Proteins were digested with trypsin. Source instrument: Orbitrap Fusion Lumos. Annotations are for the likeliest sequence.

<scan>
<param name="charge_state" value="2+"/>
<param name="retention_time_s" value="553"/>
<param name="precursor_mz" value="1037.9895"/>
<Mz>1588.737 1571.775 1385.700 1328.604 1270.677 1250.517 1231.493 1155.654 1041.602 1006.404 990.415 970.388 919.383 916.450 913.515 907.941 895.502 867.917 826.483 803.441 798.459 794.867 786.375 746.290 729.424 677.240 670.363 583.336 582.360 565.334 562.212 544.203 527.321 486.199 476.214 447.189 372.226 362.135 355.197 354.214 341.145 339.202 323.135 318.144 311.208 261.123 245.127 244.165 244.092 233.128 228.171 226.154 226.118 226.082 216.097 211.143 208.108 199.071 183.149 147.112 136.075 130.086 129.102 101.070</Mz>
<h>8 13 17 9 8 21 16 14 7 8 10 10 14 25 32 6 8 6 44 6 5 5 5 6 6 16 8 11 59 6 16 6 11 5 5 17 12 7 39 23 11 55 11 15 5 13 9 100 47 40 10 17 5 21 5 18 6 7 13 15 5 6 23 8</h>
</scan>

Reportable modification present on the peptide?
None to report.

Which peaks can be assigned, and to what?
[(147.112, "y1 +K"), (244.165, "y2 +P"), (372.226, "y3 +Q"), (582.360, "y5 +PL"), (729.424, "y6 +F"), (826.483, "y7 +P"), (913.515, "y8 +S"), (1041.602, "y9 +K"), (1155.654, "y10 +N"), (1270.677, "y11 +D"), (1385.700, "y12 +D"), (1571.775, "y14 +GE"), (786.375, "y14++"), (867.917, "y15++ +Y"), (916.450, "y16++ +P"), (244.092, "b2 +EN"), (341.145, "b3 +P"), (129.102, "y1-H2O"), (130.086, "y1-NH3"), (226.154, "y2-H2O"), (354.214, "y3-H2O"), (355.197, "y3-NH3"), (565.334, "y5-NH3"), (895.502, "y8-H2O"), (907.941, "y16-NH3++"), (226.082, "b2-H2O"), (323.135, "b3-H2O"), (486.199, "b4-H2O"), (544.203, "b5-NH3"), (1231.493, "b11-H2O"), (216.097, "a2"), (183.149, "internal PL-CO"), (211.143, "internal PL"), (226.118, "internal QP"), (233.128, "internal PY-CO"), (245.127, "internal PF"), (261.123, "internal PY"), (318.144, "internal PYG"), (339.202, "internal PLQ"), (447.189, "internal PYGE"), (562.212, "internal PYGED"), (677.240, "internal PYGEDD"), (101.070, "imm. Q"), (136.075, "imm. Y")]

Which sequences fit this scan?
ENPYGEDDNKSPFPLQPK 99%

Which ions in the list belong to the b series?
b2 and b3.

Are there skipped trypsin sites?
1, located after K10.

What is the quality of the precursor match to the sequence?
m/z (calc) = 1037.9895; error = 0.0 ppm.